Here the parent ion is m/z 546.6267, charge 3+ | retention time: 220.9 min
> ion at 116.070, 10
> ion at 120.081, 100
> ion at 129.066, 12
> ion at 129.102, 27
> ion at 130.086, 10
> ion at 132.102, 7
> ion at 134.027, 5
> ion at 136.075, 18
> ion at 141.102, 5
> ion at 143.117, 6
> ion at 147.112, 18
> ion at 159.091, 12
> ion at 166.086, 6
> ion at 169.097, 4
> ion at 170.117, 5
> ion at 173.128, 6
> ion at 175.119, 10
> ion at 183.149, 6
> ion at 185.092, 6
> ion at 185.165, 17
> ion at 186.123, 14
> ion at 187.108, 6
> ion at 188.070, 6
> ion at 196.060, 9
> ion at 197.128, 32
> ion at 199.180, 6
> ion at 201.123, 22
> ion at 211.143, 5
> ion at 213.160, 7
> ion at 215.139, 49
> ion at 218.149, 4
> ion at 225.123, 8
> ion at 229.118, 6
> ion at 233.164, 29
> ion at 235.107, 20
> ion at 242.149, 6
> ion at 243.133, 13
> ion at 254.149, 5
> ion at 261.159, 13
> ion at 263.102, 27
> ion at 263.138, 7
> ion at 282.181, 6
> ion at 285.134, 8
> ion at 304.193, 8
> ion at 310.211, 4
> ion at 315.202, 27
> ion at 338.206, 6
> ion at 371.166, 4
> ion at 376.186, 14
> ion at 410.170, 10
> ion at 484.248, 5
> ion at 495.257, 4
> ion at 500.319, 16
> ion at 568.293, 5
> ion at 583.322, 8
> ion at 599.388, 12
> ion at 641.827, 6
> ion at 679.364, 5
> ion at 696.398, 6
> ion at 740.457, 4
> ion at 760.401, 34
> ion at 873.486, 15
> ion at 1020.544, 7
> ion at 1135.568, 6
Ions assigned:
| m/z | ion |
|---|---|
| 147.11 | y1+ +K |
| 218.15 | y2+ +A |
| 315.20 | y3+ +P |
| 500.32 | y5+ +GK |
| 599.39 | y6+ +V |
| 760.40 | y7+ +C(+58.01) |
| 873.49 | y8+ +L |
| 1020.54 | y9+ +F |
| 1135.57 | y10+ +D |
| 568.29 | y10++ |
| 641.83 | y11++ +F |
| 243.13 | b2+ +EI |
| 129.10 | y1-H2O+ |
| 130.09 | y1-NH3+ |
| 201.12 | y2-NH3+ |
| 242.15 | y5-NH3++ |
| 225.12 | b2-H2O+ |
| 338.21 | b3-H2O+ |
| 215.14 | a2+ |
| 141.10 | PA-CO internal |
| 169.10 | PA internal |
| 186.12 | GK internal |
| 233.16 | IF-CO internal |
| 235.11 | FD-CO internal |
| 261.16 | IF internal |
| 263.10 | FD internal |
| 376.19 | IFD internal |
| 410.17 | FDF internal |
| 120.08 | F immonium |
Peptide call: EIIFDFLC(+58.01)VGKPAK - very high, 99%
PTMs: carboxymethylation on C8
Molecular formula: C77H120N16O21S
Theoretical neutral mass: 1636.8535 Da
Precursor mass error: +2.9 ppm
Backbone bonds with an ion: 11 of 13
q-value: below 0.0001
Precursor neutral mass: 1636.858 Da

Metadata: The study covers Callithrix jacchus and Mus musculus. Sample details: health: normal; time: adult; extract: postsynaptic density fraction. Proteolysis: trypsin. Note that the data were acquired on Q Exactive HF-X with HCD fragmentation.